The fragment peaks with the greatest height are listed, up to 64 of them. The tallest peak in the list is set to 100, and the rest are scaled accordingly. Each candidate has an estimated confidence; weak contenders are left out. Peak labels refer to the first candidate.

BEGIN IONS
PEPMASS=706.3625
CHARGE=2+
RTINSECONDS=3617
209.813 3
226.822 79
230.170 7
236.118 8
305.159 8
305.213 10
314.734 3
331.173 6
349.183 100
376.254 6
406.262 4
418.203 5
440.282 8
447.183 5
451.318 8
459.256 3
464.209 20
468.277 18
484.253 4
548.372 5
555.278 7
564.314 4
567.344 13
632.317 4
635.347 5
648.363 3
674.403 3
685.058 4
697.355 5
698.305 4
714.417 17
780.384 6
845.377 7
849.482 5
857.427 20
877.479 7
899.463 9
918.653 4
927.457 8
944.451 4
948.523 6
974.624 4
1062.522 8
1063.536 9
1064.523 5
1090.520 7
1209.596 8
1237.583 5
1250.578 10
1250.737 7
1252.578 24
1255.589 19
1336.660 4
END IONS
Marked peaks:
349.183	y3 +SSR
464.209	y4 +N(deam)
698.305	y6 +YA
845.377	y7 +F
944.451	y8 +V
468.277	b1 +(tmtpro)-Y
567.344	b2 +V
714.417	b3 +F
877.479	b4 +Y
948.523	b5 +A
1063.536	b6 +N(deam)
1237.583	b8 +SS
331.173	y3-H2O
447.183	y4-NH3
440.282	a1
849.482	a4
697.355	parent-H2O^2+
305.213	tag ion
Candidates, best first:
1) (tmtpro)-YVFYAN(deam)SSR 99%
Modifications: a TMTpro tag on the N-terminus and deamidation on N6; Formula: C59[13C]7H95N13[15N]2O19; Precursor error: +0.0 ppm; Matched intensity: 44%; Bonds covered: 7 of 8; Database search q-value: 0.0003; Source protein: ABC-type Dipeptide transport protein, periplasmic (dppA, Q6MQU9); Neutral mass: 1410.710 Da; Order not shown by the fragments: none

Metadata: Enzyme: trypsin. The instrument used was Orbitrap Fusion Lumos.